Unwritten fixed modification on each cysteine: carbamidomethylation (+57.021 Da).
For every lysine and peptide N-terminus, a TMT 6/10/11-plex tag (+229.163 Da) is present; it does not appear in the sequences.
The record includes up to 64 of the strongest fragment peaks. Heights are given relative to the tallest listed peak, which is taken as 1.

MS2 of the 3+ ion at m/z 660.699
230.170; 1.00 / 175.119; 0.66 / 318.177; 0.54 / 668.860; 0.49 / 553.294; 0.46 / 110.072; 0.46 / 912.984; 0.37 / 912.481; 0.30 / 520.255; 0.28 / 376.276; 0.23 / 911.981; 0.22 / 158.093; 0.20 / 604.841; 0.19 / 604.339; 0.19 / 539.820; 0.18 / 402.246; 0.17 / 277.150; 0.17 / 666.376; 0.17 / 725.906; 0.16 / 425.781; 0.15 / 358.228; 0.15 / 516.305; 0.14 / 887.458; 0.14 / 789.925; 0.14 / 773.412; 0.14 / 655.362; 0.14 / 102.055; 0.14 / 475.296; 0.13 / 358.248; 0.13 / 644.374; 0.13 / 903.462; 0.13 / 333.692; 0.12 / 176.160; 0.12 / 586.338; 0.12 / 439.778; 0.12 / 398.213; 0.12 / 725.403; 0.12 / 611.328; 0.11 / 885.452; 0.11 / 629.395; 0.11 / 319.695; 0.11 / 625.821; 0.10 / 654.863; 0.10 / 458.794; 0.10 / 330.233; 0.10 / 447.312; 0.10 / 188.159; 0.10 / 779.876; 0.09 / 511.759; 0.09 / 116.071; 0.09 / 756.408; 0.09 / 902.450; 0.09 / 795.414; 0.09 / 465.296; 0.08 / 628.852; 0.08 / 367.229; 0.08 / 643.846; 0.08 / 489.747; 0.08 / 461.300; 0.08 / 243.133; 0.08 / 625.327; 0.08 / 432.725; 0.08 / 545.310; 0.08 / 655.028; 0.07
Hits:
1) QKYAEEELEQVR - 99%
Mods: only the fixed ones
Elemental formula: C81[13C]8H144N20[15N]2O28
Backbone bonds with an ion: 10 of 11
Protein match: Stromal interaction molecule 1 (Stim1, P70302)
Residues: 314-325
Protein's organism: Mus musculus
Neutral mass: 1979.075 Da
Order not fixed by the main ion series: Q10-V11
Assigned peaks:
102.055	immonium E
158.093	y1-NH3
175.119	y1
230.170	cleaved tag
330.233	a1
358.228	b1
358.248	b2(2+)
402.246	y3
439.778	b3(2+)
475.296	b4(2+)
539.820	b5(2+)
604.339	b6(2+)
604.841	b6(2+)+i
644.374	y5
655.028	prec-NH3(3+)
655.362	prec-NH3(3+)+i
668.860	b7(2+)
725.403	b8(2+)
725.906	b8(2+)+i
773.412	y6
789.925	b9(2+)
902.450	y7

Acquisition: The sample comes from Mus musculus. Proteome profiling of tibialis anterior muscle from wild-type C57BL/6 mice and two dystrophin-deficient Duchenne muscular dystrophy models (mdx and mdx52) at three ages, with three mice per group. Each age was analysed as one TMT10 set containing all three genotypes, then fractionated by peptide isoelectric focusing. For digestion, trypsin was used. Instrument: Q Exactive (fragmentation by HCD).